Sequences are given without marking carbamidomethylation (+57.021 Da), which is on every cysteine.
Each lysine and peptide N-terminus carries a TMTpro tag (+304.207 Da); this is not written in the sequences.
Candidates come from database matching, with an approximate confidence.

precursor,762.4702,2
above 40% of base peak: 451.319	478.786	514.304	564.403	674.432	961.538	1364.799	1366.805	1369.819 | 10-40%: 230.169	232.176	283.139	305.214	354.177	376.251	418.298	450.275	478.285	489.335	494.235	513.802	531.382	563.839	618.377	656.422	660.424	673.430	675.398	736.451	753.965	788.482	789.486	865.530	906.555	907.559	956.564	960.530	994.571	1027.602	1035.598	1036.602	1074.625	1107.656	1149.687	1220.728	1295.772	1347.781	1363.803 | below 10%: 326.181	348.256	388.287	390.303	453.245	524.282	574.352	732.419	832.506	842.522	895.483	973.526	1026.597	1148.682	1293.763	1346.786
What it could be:
#1 ALEGLGDLK (firm)
Precursor error: +2.8 ppm
Explained intensity: 23%
Bonds covered: 7 of 8
Observed mass: 1522.926 Da
Termini: one end was not made by the enzyme
Residues whose order the peaks leave open: G6-D7
Annotated peaks:
451.319	y_1
564.403	y_2
736.451	y_4
906.555	y_6
1035.598	y_7
1148.682	y_8
376.251	b_1
489.335	b_2
618.377	b_3
675.398	b_4
788.482	b_5
960.530	b_7
832.506	y_5-NH3
348.256	a_1
305.214	tag ion
1036.602	y_7 M+1

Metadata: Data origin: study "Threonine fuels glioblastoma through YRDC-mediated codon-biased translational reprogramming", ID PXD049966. Source species: Homo sapiens. Protease used: trypsin. Mass spectrometer: Orbitrap Fusion Lumos. Fragmentation method: HCD.